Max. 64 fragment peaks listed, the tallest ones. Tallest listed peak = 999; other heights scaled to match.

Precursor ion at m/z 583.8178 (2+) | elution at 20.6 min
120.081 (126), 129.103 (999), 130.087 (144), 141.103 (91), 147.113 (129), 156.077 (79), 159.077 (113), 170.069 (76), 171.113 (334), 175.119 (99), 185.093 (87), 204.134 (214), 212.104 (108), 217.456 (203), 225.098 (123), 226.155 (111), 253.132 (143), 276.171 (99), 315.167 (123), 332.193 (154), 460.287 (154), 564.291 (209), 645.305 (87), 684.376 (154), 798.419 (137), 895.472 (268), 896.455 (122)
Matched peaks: 129.103 -> y1-H2O | 130.087 -> y1-NH3 | 147.113 -> y1 | 171.113 -> b2 | 204.134 -> y2 | 315.167 -> y3-NH3 | 332.193 -> y3 | 460.287 -> y4 | 564.291 -> internal-PNSHK | 684.376 -> y6 | 798.419 -> y7 | 895.472 -> y8
Top hit: IGTPNSHKQGK
Estimated probability: 0.99
Mods: none; Elemental formula: C49H83N17O16; Precursor error: +0.6 ppm; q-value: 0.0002; Protein: GPI anchored protein, putative (AFUA_4G09600, Q4WPK6); Residues: 474-484; Neutral mass: 1165.621 Da; Stretches of unproven order: I1-G2, S6-H7

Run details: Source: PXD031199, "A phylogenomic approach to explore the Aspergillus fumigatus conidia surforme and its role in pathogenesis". Proteolysis: trypsin. The instrument was Q Exactive HF.